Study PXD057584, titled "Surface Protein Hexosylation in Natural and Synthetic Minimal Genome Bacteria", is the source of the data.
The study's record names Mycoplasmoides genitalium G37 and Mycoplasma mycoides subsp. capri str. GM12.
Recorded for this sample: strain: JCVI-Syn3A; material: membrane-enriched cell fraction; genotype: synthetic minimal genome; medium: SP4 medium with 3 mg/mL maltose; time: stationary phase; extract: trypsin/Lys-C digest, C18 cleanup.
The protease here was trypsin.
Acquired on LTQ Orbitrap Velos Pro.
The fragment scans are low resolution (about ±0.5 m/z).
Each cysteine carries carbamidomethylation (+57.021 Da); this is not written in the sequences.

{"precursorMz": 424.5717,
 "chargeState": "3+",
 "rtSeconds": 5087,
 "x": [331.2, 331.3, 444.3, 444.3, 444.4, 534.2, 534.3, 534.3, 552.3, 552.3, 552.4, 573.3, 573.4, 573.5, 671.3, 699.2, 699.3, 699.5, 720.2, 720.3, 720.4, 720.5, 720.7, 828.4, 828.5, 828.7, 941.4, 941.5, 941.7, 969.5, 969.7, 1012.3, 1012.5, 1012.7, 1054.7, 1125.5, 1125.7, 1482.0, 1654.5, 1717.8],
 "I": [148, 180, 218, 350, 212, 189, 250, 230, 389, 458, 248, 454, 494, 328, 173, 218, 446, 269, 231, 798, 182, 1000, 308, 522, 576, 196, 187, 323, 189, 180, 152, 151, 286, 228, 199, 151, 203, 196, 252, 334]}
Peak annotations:
331.3  y3 +AIK
444.3  y4 +I
573.4  y5 +E
720.5  y6 +F
552.3  b5
699.3  b6 +F
828.5  b7 +E
941.5  b8 +I
1012.5  b9 +A
1125.7  b10 +I
534.3  b5-H2O
Candidate: DHLSVFEIAIK 0.99
Modifications: none | Elemental formula: C59H94N14O17 | Monoisotopic mass: 1270.6921 Da | Precursor mass error: +0.9 ppm | Matched intensity: 38% | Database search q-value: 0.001 | Protein match: Dihydrolipoamide acetyltransferase component of pyruvate dehydrogenase complex (pdhC, A0AAE2JT52) | Location: 313-323 | Termini: one end was not made by the enzyme | Order not shown by the fragments: D1-V5